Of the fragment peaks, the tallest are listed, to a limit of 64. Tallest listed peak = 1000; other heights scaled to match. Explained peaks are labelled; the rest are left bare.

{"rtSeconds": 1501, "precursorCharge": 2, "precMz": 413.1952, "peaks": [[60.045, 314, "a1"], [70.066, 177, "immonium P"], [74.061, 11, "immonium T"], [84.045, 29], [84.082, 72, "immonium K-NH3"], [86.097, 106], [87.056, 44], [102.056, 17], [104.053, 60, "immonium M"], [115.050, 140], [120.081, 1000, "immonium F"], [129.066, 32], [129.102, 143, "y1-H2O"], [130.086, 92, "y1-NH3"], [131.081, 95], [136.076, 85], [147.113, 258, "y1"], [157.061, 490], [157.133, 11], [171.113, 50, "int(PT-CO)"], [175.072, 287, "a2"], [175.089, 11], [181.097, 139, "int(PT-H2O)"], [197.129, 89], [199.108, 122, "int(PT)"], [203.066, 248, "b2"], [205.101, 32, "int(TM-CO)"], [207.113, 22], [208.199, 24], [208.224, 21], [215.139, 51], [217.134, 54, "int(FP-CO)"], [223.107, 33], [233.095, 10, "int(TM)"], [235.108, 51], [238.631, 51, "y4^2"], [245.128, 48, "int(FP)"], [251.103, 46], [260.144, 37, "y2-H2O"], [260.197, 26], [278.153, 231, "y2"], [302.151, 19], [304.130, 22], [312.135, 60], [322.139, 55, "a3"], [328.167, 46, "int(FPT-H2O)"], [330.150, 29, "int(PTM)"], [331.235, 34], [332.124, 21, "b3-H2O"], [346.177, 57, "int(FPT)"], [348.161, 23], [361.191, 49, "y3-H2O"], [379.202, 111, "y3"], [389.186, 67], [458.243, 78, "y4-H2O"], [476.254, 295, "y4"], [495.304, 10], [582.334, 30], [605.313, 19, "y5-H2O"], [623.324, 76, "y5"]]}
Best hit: SDFPTMK
P(correct): 0.99
Monoisotopic mass: 824.3738 Da
Precursor error: +2.4 ppm
Explained intensity: 72%
Cleavages seen: 5 of 6
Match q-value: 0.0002
Observed mass: 824.376 Da

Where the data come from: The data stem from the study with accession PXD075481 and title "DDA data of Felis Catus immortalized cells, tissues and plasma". Organism(s): Felis catus. Resource study building a PeptideAtlas of the domestic cat proteome from immortalized feline cell lines, several tissues and serum using DDA proteomics. Tissues come from a single healthy cat, acquired as technical replicate runs; the aim is identification coverage, not comparison between groups. Recorded for this sample: material: brain tissue; health: healthy. The protease here was trypsin. Note that the data were acquired on Q Exactive HF with HCD fragmentation.